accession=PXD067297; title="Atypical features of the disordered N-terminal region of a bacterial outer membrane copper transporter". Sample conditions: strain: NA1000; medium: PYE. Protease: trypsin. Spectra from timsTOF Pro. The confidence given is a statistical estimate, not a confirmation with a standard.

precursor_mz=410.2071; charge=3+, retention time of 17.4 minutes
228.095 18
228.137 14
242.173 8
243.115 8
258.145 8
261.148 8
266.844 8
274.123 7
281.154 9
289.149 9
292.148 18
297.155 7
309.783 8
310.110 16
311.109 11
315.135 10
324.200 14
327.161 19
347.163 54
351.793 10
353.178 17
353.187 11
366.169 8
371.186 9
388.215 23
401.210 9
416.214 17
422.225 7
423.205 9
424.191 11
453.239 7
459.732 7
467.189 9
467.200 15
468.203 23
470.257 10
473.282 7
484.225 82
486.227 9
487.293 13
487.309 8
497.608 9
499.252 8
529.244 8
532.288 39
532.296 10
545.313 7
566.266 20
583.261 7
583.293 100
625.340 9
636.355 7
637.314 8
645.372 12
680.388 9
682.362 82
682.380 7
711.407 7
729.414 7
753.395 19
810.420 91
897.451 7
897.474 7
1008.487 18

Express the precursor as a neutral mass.
From (m/z − 1.00728) × 3 we get 1227.599 Da.

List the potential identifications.
MVTSGAVVHGDR
ID confidence: very high, 99%
Alternative assignments: none in contention

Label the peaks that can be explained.
y3 +GDR	347.163
y4 +H	484.225
y5 +V	583.293
y5++	292.148
y6 +V	682.362
y7 +A	753.395
y8 +G	810.420
y9 +S	897.451
y4-NH3	467.200
y5-NH3	566.266
b6-H2O	529.244

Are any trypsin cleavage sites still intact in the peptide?
No missed sites.

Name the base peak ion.
The peak at m/z 583.293 is y5: the last 5 residues (VHGDR), charge 1+.

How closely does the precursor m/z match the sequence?
The calculated value is m/z 410.2083, and the resulting error is -2.9 ppm.